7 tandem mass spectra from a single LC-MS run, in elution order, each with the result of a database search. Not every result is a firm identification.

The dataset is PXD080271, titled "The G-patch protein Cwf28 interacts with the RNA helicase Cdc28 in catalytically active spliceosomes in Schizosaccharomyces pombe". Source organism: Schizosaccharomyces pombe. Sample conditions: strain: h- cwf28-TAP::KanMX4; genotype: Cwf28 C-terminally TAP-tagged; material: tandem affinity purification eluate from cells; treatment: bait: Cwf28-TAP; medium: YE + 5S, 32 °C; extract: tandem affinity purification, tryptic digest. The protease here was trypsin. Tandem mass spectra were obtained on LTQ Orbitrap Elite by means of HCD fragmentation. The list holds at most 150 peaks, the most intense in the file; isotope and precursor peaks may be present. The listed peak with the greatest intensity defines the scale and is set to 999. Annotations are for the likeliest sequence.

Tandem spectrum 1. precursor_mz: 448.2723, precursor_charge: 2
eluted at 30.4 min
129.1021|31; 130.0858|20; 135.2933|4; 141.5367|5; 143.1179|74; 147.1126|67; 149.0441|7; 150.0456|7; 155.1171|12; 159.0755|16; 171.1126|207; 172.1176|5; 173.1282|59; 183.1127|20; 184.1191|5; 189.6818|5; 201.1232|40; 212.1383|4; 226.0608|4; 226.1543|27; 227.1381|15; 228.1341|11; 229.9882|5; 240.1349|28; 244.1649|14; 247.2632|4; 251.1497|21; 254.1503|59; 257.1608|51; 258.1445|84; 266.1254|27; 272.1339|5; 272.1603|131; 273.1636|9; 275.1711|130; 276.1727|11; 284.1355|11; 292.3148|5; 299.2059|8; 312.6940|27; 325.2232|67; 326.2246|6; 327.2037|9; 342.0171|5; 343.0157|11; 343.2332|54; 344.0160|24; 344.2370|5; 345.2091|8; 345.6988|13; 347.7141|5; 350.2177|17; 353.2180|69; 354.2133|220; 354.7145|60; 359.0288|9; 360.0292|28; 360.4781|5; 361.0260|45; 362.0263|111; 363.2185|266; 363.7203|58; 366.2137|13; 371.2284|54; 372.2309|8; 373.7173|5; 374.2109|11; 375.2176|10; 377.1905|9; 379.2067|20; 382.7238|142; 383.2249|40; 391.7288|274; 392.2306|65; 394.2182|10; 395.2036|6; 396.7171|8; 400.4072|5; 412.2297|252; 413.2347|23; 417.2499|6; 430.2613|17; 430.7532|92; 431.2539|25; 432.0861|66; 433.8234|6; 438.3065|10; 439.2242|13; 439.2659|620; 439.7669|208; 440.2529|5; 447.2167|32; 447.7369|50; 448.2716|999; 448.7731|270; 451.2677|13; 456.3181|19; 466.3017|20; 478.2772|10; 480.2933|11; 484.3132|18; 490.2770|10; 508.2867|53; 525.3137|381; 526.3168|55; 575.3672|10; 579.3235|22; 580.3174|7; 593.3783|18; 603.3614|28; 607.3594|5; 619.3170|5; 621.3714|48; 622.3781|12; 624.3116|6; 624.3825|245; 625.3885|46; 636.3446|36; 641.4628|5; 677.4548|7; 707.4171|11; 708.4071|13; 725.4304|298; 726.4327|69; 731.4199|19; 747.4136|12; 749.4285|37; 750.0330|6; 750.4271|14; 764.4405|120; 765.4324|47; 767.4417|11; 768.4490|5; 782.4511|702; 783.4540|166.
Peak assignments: {"147.1126": "y1 +K", "275.1711": "y2 +Q", "412.2297": "y3 +H", "525.3137": "y4 +I", "624.3825": "y5 +V", "312.6940": "y5^2", "725.4304": "y6 +T", "363.2185": "y6^2", "782.4511": "y7 +G", "391.7288": "y7^2", "171.1126": "b2 +LG", "272.1603": "b3 +T", "371.2284": "b4 +V", "484.3132": "b5 +I", "621.3714": "b6 +H", "749.4285": "b7 +Q", "129.1021": "y1-H2O", "130.0858": "y1-NH3", "257.1608": "y2-H2O", "258.1445": "y2-NH3", "394.2182": "y3-H2O", "395.2036": "y3-NH3", "508.2867": "y4-NH3", "607.3594": "y5-NH3", "707.4171": "y6-H2O", "708.4071": "y6-NH3", "354.2133": "y6-H2O^2", "764.4405": "y7-H2O", "382.7238": "y7-H2O^2", "254.1503": "b3-H2O", "353.2180": "b4-H2O", "466.3017": "b5-H2O", "603.3614": "b6-H2O", "731.4199": "b7-H2O", "366.2137": "b7-H2O^2", "143.1179": "a2", "244.1649": "a3", "343.2332": "a4", "456.3181": "a5", "593.3783": "a6", "439.2659": "precursor-H2O^2", "448.2716": "precursor^2", "159.0755": "int. GT", "173.1282": "int. TV-CO", "183.1127": "int. TV-H2O", "201.1232": "int. TV", "251.1497": "int. IH", "266.1254": "int. HQ", "350.2177": "int. VIH", "379.2067": "int. IHQ", "451.2677": "int. TVIH", "478.2772": "int. VIHQ", "172.1176": "b2 M+1", "273.1636": "b3 M+1", "276.1727": "y2 M+1", "344.2370": "a4 M+1", "354.7145": "y6-H2O^2 M+1", "363.7203": "y6^2 M+1", "372.2309": "b4 M+1", "383.2249": "y7-H2O^2 M+1", "392.2306": "y7^2 M+1", "413.2347": "y3 M+1", "439.7669": "precursor-H2O^2 M+1", "448.7731": "precursor^2 M+1", "526.3168": "y4 M+1", "622.3781": "b6 M+1", "625.3885": "y5 M+1", "726.4327": "y6 M+1", "750.4271": "b7 M+1", "783.4540": "y7 M+1"}
Possible identities:
* LGTVIHQK: high, 99%
Elemental formula: C40H70N12O11
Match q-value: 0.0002
Observed mass: 894.530 Da

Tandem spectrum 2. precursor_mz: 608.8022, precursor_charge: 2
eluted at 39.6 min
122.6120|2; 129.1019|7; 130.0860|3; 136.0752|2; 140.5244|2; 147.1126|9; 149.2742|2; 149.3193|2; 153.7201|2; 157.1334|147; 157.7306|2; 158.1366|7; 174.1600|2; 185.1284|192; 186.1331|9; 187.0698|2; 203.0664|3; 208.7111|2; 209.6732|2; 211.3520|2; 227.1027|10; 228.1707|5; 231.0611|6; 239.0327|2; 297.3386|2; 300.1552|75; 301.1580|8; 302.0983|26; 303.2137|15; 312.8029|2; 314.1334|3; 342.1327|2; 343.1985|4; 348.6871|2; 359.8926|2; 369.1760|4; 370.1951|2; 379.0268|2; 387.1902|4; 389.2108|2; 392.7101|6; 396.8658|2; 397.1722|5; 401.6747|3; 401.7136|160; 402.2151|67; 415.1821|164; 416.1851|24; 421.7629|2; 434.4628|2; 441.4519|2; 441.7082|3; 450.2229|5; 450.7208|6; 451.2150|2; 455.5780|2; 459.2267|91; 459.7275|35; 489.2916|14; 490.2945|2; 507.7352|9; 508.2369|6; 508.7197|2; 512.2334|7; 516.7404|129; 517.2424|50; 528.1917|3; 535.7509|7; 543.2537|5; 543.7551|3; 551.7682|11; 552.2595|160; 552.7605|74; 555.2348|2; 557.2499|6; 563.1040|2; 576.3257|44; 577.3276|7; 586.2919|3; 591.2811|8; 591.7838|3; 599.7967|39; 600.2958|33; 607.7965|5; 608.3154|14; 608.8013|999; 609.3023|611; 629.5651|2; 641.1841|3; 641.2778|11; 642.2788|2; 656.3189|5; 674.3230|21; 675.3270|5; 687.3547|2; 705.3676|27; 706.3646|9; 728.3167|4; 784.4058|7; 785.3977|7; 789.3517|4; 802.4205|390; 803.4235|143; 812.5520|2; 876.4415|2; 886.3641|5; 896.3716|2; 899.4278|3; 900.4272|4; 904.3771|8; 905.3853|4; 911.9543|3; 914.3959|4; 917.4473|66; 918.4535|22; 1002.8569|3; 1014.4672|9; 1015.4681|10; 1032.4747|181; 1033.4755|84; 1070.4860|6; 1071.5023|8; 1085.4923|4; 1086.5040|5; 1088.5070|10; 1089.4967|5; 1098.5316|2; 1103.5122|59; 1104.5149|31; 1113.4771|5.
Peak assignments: {"147.1126": "y1 +K", "303.2137": "y2 +R", "489.2916": "y3 +W", "576.3257": "y4 +S", "705.3676": "y5 +E", "802.4205": "y6 +P", "401.7136": "y6^2", "917.4473": "y7 +D", "459.2267": "y7^2", "1032.4747": "y8 +D", "516.7404": "y8^2", "1103.5122": "y9 +A", "552.2595": "y9^2", "185.1284": "b2 +LA", "300.1552": "b3 +D", "415.1821": "b4 +D", "512.2334": "b5 +P", "641.2778": "b6 +E", "728.3167": "b7 +S", "914.3959": "b8 +W", "1070.4860": "b9 +R", "535.7509": "b9^2", "129.1019": "y1-H2O", "130.0860": "y1-NH3", "687.3547": "y5-H2O", "784.4058": "y6-H2O", "785.3977": "y6-NH3", "392.7101": "y6-H2O^2", "900.4272": "y7-NH3", "450.2229": "y7-H2O^2", "1014.4672": "y8-H2O", "507.7352": "y8-H2O^2", "1085.4923": "y9-H2O", "543.2537": "y9-H2O^2", "397.1722": "b4-H2O", "896.3716": "b8-H2O", "157.1334": "a2", "387.1902": "a4", "599.7967": "precursor-H2O^2", "608.8013": "precursor^2", "187.0698": "int. AD", "203.0664": "int. DD-CO", "227.1027": "int. PE", "231.0611": "int. DD", "302.0983": "int. ADD", "314.1334": "int. PES", "656.3189": "int. PESWR", "158.1366": "a2 M+1", "186.1331": "b2 M+1", "301.1580": "b3 M+1", "402.2151": "y6^2 M+1", "416.1851": "b4 M+1", "459.7275": "y7^2 M+1", "490.2945": "y3 M+1", "508.2369": "y8-H2O^2 M+1", "517.2424": "y8^2 M+1", "543.7551": "y9-H2O^2 M+1", "552.7605": "y9^2 M+1", "577.3276": "y4 M+1", "600.2958": "precursor-H2O^2 M+1", "609.3023": "precursor^2 M+1", "642.2788": "b6 M+1", "706.3646": "y5 M+1", "803.4235": "y6 M+1", "918.4535": "y7 M+1", "1015.4681": "y8-H2O M+1", "1033.4755": "y8 M+1", "1086.5040": "y9-H2O M+1", "1104.5149": "y9 M+1"}
Possible identities:
* LADDPESWRK: high, 99%
Elemental formula: C53H81N15O18
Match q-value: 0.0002
Observed mass: 1215.590 Da

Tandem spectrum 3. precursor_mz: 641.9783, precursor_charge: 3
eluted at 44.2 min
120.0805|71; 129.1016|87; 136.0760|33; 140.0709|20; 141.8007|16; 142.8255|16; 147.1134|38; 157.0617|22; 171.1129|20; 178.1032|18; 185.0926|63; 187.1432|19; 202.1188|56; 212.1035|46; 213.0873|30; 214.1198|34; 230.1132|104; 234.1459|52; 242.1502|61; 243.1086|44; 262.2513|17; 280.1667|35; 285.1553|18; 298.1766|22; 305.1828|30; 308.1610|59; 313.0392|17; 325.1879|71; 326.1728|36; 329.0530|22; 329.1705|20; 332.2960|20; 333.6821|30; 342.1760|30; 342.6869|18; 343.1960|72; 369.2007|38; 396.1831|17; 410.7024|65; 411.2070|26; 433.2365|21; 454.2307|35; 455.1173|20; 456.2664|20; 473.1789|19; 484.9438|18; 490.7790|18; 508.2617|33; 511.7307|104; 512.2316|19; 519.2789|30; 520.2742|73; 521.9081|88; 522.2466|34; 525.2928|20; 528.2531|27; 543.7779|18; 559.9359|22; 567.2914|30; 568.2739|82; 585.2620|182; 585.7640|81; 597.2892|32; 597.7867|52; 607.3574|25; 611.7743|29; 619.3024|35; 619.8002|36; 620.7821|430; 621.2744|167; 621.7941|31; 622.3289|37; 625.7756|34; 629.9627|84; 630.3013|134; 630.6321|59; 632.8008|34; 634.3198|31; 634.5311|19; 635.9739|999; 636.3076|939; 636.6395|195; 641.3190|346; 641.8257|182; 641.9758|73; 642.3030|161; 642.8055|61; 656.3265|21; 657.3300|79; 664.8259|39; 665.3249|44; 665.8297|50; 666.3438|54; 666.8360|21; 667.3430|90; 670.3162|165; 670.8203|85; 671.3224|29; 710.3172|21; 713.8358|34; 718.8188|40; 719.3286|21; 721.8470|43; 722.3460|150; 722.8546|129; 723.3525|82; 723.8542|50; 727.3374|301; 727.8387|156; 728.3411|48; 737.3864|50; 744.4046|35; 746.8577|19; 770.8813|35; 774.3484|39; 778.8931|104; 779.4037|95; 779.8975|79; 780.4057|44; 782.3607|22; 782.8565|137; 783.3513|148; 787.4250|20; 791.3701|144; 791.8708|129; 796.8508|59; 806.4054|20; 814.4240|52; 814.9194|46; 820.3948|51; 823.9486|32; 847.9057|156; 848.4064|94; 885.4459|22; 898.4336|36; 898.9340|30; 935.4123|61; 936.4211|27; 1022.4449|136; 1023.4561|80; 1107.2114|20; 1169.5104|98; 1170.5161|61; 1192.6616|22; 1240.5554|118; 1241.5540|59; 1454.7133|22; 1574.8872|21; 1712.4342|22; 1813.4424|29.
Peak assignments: {"147.1134": "y1 +K", "234.1459": "y2 +S", "305.1828": "y3 +A", "433.2365": "y4 +Q", "520.2742": "y5 +S", "657.3300": "y6 +H", "329.1705": "y6^2", "820.3948": "y7 +Y", "410.7024": "y7^2", "935.4123": "y8 +D", "1022.4449": "y9 +S", "511.7307": "y9^2", "1169.5104": "y10 +F", "585.2620": "y10^2", "1240.5554": "y11 +A", "620.7821": "y11^2", "670.3162": "y12^2 +V", "727.3374": "y13^2 +N", "791.3701": "y14^2 +Q", "847.9057": "y15^2 +I", "898.4336": "y16^2 +T", "230.1132": "b2 +QT", "343.1960": "b3 +I", "129.1016": "y1-H2O", "611.7743": "y11-H2O^2", "718.8188": "y13-NH3^2", "782.3607": "y14-H2O^2", "782.8565": "y14-NH3^2", "212.1035": "b2-H2O", "213.0873": "b2-NH3", "325.1879": "b3-H2O", "326.1728": "b3-NH3", "454.2307": "b4-NH3", "567.2914": "b5-H2O", "568.2739": "b5-NH3", "666.3438": "b6-H2O", "667.3430": "b6-NH3", "737.3864": "b7-H2O", "885.4459": "b8-NH3", "202.1188": "a2", "635.9739": "precursor-H2O^3", "641.9758": "precursor^3", "171.1129": "int. VA", "214.1198": "int. NV", "242.1502": "int. IQ", "243.1086": "int. QN", "285.1553": "int. NVA", "342.1760": "int. QNV", "120.0805": "immonium F", "136.0760": "immonium Y", "411.2070": "y7^2 M+1", "512.2316": "y9^2 M+1", "585.7640": "y10^2 M+1", "636.3076": "precursor-H2O^3 M+1", "636.6395": "precursor-H2O^3 M+2", "670.8203": "y12^2 M+1", "671.3224": "y12^2 M+2", "727.8387": "y13^2 M+1", "728.3411": "y13^2 M+2", "783.3513": "y14-NH3^2 M+1", "791.8708": "y14^2 M+1", "848.4064": "y15^2 M+1", "898.9340": "y16^2 M+1", "936.4211": "y8 M+1", "1023.4561": "y9 M+1", "1170.5161": "y10 M+1", "1241.5540": "y11 M+1"}
Possible identities:
* QTIQNVAFSDYHSQASK: high, 99%
Elemental formula: C83H126N24O29
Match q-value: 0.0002
Observed mass: 1922.913 Da

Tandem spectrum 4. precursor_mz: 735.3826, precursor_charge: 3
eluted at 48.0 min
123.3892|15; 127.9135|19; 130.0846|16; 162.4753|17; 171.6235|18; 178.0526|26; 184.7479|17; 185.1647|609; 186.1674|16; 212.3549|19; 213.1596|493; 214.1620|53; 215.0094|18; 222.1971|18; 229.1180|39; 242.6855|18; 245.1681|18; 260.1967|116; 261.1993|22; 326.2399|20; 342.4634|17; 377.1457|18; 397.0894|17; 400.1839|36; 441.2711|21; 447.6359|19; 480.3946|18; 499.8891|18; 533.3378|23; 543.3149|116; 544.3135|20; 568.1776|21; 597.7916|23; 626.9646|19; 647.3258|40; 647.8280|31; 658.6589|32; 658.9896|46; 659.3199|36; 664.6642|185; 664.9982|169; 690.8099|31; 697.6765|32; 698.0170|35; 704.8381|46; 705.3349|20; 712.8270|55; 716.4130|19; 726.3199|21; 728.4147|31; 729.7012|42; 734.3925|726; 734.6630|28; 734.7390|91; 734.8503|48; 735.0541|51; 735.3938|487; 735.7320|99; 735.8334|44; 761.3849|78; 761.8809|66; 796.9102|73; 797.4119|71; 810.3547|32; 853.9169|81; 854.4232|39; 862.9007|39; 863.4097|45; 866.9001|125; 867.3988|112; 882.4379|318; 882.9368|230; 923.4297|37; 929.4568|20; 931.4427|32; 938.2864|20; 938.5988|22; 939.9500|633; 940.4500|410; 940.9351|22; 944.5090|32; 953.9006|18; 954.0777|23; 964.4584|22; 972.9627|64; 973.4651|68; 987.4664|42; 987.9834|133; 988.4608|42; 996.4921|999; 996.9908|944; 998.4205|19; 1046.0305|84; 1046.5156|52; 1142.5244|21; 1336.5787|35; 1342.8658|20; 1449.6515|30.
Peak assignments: {"260.1967": "y2 +IK", "543.3149": "y5 +PAD", "597.7916": "y10^2", "647.3258": "y11^2 +V", "704.8381": "y12^2 +D", "761.3849": "y13^2 +I", "796.9102": "y14^2 +A", "853.9169": "y15^2 +N", "882.4379": "y16^2 +G", "939.9500": "y17^2 +D", "626.9646": "y17^3", "996.4921": "y18^2 +I", "664.6642": "y18^3", "1046.0305": "y19^2 +V", "213.1596": "b2 +LV", "326.2399": "b3 +I", "441.2711": "b4 +D", "972.9627": "b18^2", "130.0846": "y1-NH3", "931.4427": "y17-NH3^2", "987.9834": "y18-NH3^2", "964.4584": "b18-NH3^2", "185.1647": "a2", "729.7012": "precursor-NH3^3", "229.1180": "int. ID", "400.1839": "int. IDGN", "186.1674": "a2 M+1", "214.1620": "b2 M+1", "261.1993": "y2 M+1", "544.3135": "y5 M+1", "647.8280": "y11^2 M+1", "664.9982": "y18^3 M+1", "705.3349": "y12^2 M+1", "761.8809": "y13^2 M+1", "797.4119": "y14^2 M+1", "854.4232": "y15^2 M+1", "882.9368": "y16^2 M+1", "940.4500": "y17^2 M+1", "973.4651": "b18^2 M+1", "996.9908": "y18^2 M+1"}
Possible identities:
* LVIDGNAIDVHNERDPADIK: high, 99%
Elemental formula: C94H154N28O33
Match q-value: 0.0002
Observed mass: 2203.126 Da

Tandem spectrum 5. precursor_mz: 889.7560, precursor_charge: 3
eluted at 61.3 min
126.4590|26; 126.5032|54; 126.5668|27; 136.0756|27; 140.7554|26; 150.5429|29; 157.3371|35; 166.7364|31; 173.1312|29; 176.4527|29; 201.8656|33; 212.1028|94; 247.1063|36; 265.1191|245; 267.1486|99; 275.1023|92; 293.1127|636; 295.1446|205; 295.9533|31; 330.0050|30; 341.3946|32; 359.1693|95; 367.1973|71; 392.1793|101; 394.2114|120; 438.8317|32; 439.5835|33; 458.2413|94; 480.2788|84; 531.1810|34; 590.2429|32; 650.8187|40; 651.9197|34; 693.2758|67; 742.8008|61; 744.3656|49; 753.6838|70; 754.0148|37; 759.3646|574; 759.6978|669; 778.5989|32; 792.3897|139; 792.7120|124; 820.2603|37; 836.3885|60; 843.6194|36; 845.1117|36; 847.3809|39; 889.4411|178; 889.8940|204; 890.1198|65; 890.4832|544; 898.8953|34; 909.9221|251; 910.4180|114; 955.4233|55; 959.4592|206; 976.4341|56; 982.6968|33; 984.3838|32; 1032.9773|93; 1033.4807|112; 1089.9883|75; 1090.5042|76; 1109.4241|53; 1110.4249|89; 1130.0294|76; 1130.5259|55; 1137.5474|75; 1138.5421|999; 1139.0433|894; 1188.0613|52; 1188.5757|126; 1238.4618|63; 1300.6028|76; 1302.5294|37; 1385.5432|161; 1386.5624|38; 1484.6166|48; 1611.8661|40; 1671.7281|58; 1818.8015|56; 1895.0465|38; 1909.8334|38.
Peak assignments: {"367.1973": "y3 +YGK", "480.2788": "y4 +I", "1137.5474": "y10", "650.8187": "y11^2 +Y", "836.3885": "y14^2 +NQE", "909.9221": "y15^2 +F", "959.4592": "y16^2 +V", "1032.9773": "y17^2 +F", "1138.5421": "y19^2 +PN", "759.3646": "y19^3", "1188.0613": "y20^2 +V", "293.1127": "b2 +EY", "392.1793": "b3 +V", "1130.0294": "y19-NH3^2", "275.1023": "b2-H2O", "265.1191": "a2", "212.1028": "int. PN", "359.1693": "int. PNF", "394.2114": "int. FVF", "458.2413": "int. VPNF", "136.0756": "immonium Y", "759.6978": "y19^3 M+1", "910.4180": "y15^2 M+1", "1033.4807": "y17^2 M+1", "1130.5259": "y19-NH3^2 M+1", "1139.0433": "y19^2 M+1"}
Possible identities:
* EYVPNFVFNQEYYANTHAIYGK: fairly high, 90%
Elemental formula: C126H171N29O36
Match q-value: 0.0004
Observed mass: 2666.246 Da

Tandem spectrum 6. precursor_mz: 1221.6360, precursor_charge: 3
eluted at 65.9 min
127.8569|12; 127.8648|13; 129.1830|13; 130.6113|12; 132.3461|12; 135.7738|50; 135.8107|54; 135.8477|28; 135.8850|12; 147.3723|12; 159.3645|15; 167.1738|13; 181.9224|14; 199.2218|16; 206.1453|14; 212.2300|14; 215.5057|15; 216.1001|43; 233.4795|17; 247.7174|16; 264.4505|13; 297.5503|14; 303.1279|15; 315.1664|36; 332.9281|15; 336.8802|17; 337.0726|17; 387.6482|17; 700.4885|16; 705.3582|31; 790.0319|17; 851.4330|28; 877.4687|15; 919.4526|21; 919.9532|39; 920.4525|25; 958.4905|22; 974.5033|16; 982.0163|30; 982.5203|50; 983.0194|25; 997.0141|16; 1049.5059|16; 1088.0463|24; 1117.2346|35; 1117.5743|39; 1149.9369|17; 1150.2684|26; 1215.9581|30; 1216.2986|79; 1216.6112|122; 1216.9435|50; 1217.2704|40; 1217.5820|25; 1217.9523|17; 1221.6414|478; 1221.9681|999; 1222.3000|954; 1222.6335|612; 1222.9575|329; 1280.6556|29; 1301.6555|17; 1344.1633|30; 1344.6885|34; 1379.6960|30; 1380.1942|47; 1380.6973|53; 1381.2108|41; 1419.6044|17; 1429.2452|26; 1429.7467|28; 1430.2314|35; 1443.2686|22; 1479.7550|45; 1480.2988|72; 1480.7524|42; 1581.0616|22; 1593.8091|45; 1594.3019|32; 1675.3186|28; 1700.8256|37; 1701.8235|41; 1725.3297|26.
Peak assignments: {"958.4905": "y9", "1700.8256": "y16", "919.4526": "y17^2 +H", "1379.6960": "y26^2", "1429.2452": "y27^2 +V", "1479.7550": "y28^2 +T", "1149.9369": "y32^3", "216.1001": "b2 +SQ", "315.1664": "b3 +V", "705.3582": "b6 +YNI", "982.0163": "b18^2", "1088.0463": "b20^2 +PD", "1344.6885": "b25-NH3^2", "1215.9581": "precursor-NH3^3", "919.9532": "y17^2 M+1", "920.4525": "y17^2 M+2", "982.5203": "b18^2 M+1", "983.0194": "b18^2 M+2", "1150.2684": "y32^3 M+1", "1216.2986": "precursor-NH3^3 M+1", "1380.1942": "y26^2 M+1", "1380.6973": "y26^2 M+2", "1381.2108": "y26^2 M+3", "1429.7467": "y27^2 M+1", "1701.8235": "y16 M+1"}
Possible identities:
* SQVYNITVAQHITSLAVHPDGNLFVAGLENGELR: fairly high, 90%
Elemental formula: C162H256N46O51
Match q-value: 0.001
Observed mass: 3661.886 Da

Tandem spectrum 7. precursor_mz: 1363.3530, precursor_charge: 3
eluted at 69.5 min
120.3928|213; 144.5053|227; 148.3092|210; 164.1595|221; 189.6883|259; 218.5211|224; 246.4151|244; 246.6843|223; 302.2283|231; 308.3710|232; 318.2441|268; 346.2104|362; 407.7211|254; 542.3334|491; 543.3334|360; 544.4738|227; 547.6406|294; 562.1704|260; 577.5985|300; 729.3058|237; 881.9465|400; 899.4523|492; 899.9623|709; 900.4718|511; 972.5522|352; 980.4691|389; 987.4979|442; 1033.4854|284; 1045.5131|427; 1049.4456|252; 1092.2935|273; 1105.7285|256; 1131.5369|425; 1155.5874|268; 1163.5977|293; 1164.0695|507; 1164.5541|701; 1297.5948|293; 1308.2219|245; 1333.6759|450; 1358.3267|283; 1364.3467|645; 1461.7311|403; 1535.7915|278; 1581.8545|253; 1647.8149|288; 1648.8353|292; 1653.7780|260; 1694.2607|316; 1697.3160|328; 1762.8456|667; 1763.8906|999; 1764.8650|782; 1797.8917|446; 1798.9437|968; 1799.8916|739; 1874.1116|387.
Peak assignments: {"346.2104": "y3 +AQK", "542.3334": "y5 +PV", "1131.5369": "y10", "1797.8917": "y16", "899.4523": "y16^2", "1163.5977": "y21^2", "881.9465": "b16^2", "1764.8650": "b32-H2O^2", "543.3334": "y5 M+1"}
Possible identities:
* TLSLAQNHLQEIADLDPLASC[+57.0215]PQLTNLSC[+57.0215]IDNPVAQK: low, 60%
Observed mass: 4087.037 Da